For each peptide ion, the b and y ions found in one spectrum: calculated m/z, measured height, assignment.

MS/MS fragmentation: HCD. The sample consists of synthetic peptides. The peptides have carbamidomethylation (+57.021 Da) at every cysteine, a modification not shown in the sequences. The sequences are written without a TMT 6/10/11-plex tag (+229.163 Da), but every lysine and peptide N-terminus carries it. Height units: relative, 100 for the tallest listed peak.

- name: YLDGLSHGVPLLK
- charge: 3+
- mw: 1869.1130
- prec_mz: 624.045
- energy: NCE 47
	(376.276 94) "y1"
	(393.234 50) "b1"
	(489.360 82) "y2"
	(506.318 27) "b2"
	(508.274 10) "b7++"
	(536.785 13) "b8++"
	(602.444 32) "y3"
	(621.345 96) "b3"
	(678.366 100) "b4"
	(699.497 87) "y4"
	(791.450 74) "b5"
	(798.565 3) "y5"
	(855.586 3) "y6"
	(878.482 85) "b6"
	(1072.562 2) "b8"

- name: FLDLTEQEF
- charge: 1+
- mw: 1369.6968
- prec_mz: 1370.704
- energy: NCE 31
	(166.086 2) "y1"
	(377.239 23) "b1"
	(490.323 14) "b2"
	(605.350 100) "b3"
	(718.434 36) "b4"
	(819.481 35) "b5"
	(948.524 41) "b6"
	(1076.583 31) "b7"
	(1205.625 28) "b8"

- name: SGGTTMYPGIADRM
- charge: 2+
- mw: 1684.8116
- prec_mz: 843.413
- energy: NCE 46
	(306.159 84) "y2"
	(317.202 31) "b1"
	(374.224 17) "b2"
	(421.186 6) "y3"
	(431.245 23) "b3"
	(492.223 7) "y4"
	(532.293 41) "b4"
	(633.341 100) "b5"
	(662.329 5) "y6"
	(759.382 19) "y7"
	(764.381 55) "b6"
	(922.445 7) "y8"
	(927.444 20) "b7"
	(1053.486 6) "y9"
	(1081.519 7) "b9"

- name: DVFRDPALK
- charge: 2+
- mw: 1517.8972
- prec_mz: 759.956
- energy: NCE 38
	(345.197 22) "b1"
	(376.276 49) "y1"
	(431.735 4) "b5++"
	(444.266 15) "b2"
	(464.793 4) "y6++"
	(489.360 13) "y2"
	(538.327 7) "y7++"
	(560.397 5) "y3"
	(587.861 69) "y8++"
	(591.334 10) "b3"
	(657.450 100) "y4"
	(747.435 15) "b4"
	(772.477 12) "y5"
	(862.462 69) "b5"
	(1030.552 4) "b7"
	(1143.636 6) "b8"
	(1174.715 6) "y8"

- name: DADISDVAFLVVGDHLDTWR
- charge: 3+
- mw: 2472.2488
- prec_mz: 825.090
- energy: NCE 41
	(175.119 11) "y1"
	(345.197 6) "b1"
	(361.198 5) "y2"
	(414.212 4) "y6++"
	(416.234 4) "b2"
	(462.246 28) "y3"
	(500.236 3) "y8++"
	(531.261 47) "b3"
	(549.770 3) "y9++"
	(577.273 9) "y4"
	(644.345 17) "b4"
	(690.357 8) "y5"
	(731.377 6) "b5"
	(827.416 30) "y6"
	(846.404 100) "b6"
	(942.443 2) "y7"
	(945.473 19) "b7"
	(999.464 12) "y8"
	(1016.510 29) "b8"
	(1098.533 11) "y9"
	(1163.578 7) "b9"
	(1197.601 5) "y10"
	(1310.685 3) "y11"